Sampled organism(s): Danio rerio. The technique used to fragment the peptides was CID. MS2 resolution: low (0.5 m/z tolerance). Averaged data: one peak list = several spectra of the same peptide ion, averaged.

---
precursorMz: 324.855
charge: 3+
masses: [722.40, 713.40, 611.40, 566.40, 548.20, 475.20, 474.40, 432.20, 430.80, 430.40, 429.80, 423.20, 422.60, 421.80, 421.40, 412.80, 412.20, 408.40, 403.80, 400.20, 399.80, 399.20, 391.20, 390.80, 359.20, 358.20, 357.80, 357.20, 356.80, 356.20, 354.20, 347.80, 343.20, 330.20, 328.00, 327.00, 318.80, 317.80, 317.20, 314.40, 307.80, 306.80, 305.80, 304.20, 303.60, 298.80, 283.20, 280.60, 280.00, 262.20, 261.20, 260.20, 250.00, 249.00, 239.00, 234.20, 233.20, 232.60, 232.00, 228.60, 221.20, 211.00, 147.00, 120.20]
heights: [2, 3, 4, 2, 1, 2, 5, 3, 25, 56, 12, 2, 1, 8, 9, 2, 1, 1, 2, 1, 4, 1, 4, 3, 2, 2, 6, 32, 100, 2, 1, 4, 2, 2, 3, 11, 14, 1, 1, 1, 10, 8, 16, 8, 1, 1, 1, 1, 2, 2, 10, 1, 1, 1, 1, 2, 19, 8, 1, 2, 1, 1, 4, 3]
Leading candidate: LFTHDVIK (confidence 99%)
Chemical formula: C46H73N11O12; Intensity explained: 54%; Cleavages seen: 7 of 7; Order not fixed by the main ion series: none
Matched peaks:
y6++: 356.80
y7++: 430.40
a2: 233.20
p-H2O+++: 318.80
b5++: 307.80
b2: 261.20
y7-H2O++: 421.40
y4: 474.40
y5: 611.40
y1: 147.00
immonium F: 120.20
b6: 713.40
y3: 359.20
y4 M+1: 475.20